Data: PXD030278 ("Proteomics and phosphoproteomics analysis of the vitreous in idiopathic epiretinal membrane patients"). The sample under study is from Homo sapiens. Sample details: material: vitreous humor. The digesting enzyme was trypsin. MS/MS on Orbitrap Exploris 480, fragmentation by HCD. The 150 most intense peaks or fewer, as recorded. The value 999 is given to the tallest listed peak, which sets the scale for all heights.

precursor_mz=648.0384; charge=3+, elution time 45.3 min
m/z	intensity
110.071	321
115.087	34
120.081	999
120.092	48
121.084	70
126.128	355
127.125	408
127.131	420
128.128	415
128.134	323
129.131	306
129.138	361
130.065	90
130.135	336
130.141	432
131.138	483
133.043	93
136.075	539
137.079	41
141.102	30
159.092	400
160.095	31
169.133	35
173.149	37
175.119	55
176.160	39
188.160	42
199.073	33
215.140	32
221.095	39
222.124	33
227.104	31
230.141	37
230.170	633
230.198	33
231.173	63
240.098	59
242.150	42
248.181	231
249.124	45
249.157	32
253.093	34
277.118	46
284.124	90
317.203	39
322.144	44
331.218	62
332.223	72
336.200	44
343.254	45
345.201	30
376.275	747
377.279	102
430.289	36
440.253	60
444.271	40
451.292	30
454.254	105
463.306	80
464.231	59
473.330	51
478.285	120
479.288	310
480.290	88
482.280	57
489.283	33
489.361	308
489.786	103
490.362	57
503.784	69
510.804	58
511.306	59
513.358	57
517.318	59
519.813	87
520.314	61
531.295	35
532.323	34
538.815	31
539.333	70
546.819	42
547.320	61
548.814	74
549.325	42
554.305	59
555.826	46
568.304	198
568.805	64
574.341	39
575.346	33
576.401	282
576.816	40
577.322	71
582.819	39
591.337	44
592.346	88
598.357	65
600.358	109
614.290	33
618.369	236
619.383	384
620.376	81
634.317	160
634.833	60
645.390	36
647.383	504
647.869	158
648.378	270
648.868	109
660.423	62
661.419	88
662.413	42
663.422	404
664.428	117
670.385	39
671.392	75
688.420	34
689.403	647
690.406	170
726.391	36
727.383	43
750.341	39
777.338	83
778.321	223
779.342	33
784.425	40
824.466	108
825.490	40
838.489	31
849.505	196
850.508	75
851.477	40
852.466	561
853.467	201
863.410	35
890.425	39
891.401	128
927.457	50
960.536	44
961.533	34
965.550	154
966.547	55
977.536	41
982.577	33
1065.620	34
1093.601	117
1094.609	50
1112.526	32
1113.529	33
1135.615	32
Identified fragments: 376.28 = y_1, 489.36 = y_2, 663.42 = y_4, 849.51 = y_5, 489.28 = y_6²⁺, 317.20 = b_1, 430.29 = b_2, 517.32 = b_3, 618.37 = b_4, 689.40 = b_5, 852.47 = b_6, 965.55 = b_7, 1093.60 = b_8, 960.54 = y_6-NH3, 600.36 = b_4-H2O, 671.39 = b_5-H2O, 824.47 = a_6, 1065.62 = a_8, 136.08 = immonium Y, 159.09 = immonium W, 230.17 = cleaved tag, 126.13 = tag reporter, 127.13 = tag reporter, 127.13 = tag reporter, 128.13 = tag reporter, 128.13 = tag reporter, 129.13 = tag reporter, 129.14 = tag reporter, 130.14 = tag reporter, 130.14 = tag reporter, 131.14 = tag reporter, 137.08 = immonium Y 13C, 160.10 = immonium W 13C, 231.17 = cleaved tag 13C, 377.28 = y_1 13C, 490.36 = y_2 13C, 664.43 = y_4 13C, 690.41 = b_5 13C, 850.51 = y_5 13C, 853.47 = b_6 13C, 961.53 = y_6-NH3 13C, 966.55 = b_7 13C, 1094.61 = b_8 13C
Top hit: [+229.1629]-SISTAYLQWSSLK[+229.1629] (0.99)
PTMs: a TMT 6/10/11-plex tag on the N-terminus and a TMT 6/10/11-plex tag on K13
Calculated mass: 1941.0977 Da
Error: -2.2 ppm
Explained intensity: 53%
Bond coverage: 11 of 12
Neutral mass: 1941.093 Da
Residues the ladder does not order: none